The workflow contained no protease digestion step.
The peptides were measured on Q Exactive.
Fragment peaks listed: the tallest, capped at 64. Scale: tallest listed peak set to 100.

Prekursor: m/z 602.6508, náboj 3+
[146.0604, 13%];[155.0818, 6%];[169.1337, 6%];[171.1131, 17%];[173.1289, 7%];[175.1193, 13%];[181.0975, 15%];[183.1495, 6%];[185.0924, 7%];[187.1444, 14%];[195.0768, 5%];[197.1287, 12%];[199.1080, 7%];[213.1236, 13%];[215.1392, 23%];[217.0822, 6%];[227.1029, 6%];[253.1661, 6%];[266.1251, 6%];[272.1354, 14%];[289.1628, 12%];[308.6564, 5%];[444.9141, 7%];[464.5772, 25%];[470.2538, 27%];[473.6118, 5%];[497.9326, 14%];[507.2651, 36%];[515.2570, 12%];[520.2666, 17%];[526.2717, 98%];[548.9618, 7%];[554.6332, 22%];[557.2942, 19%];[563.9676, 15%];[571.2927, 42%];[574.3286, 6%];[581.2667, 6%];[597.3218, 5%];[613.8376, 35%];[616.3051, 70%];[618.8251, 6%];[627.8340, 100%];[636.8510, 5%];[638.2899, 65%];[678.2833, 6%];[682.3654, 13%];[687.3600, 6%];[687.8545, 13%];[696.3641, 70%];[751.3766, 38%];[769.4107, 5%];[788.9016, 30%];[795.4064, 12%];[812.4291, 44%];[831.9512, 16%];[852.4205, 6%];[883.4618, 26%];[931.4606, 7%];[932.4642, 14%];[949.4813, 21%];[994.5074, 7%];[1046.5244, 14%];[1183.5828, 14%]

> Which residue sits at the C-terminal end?
Arginine (R)

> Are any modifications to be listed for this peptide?
No, none.

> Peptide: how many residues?
Peptide length = 17 residues.

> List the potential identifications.
GPNGAIIHYAPVPETNR - 99%

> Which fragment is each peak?
- y1, 175.1193
- y2, 289.1628
- y5, 616.3051
- y5(2+), 308.6564
- y7, 812.4291
- y8, 883.4618
- y9, 1046.5244
- y10, 1183.5828
- y14(2+), 769.4107
- b2, 155.0818
- b10, 994.5074
- y2-17, 272.1354
- y7-17, 795.4064
- y9-17(2+), 515.2570

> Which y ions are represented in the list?
y1, y2, y5, y7, y8, y9, y10 and y14.

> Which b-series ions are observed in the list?
b2 and b10.